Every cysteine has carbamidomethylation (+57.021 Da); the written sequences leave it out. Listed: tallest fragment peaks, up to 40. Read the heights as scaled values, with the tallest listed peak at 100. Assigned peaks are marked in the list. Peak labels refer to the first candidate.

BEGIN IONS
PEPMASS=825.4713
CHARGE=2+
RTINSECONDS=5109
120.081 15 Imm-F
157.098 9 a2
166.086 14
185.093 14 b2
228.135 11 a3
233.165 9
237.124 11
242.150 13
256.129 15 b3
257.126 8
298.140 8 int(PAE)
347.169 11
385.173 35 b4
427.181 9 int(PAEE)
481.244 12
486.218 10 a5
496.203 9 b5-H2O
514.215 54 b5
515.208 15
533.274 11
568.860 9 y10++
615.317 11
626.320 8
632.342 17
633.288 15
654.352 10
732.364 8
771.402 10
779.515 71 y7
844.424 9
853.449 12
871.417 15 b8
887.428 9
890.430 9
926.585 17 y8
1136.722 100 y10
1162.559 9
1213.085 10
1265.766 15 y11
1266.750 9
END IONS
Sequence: SPAEEPLFPAPLLLR
Est. probability: 90%
Modifications: none
Monoisotopic mass: 1648.9188 Da
Intensity explained: 62%
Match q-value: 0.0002
Protein match: F-actin monooxygenase (Mical3, A0A8I6A4K7)
Location: 1391-1405
Protein's organism: Rattus norvegicus
Observed mass: 1648.928 Da

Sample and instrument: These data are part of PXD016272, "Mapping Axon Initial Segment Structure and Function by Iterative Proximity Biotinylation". Species sampled: Rattus norvegicus. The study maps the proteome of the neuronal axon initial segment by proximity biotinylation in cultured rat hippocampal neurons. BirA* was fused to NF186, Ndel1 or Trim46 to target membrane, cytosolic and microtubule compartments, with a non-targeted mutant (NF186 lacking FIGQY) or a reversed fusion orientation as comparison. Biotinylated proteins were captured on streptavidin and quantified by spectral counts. Biotin-treated DIV14 neurons expressing BirA* fusions; streptavidin bead capture, on-bead reduction, alkylation and trypsin digestion, C18 ZipTip cleanup; nanoLC on 15-cm EasySpray C18, 90-min gradient, Q Exactive Plus data-dependent top-10 HCD, spectral counting. Sample conditions: strain: Sprague-Dawley; material: primary hippocampal neurons; extract: streptavidin pull-down of biotinylated proteins. The digest was prepared with trypsin. Dissociation method: HCD.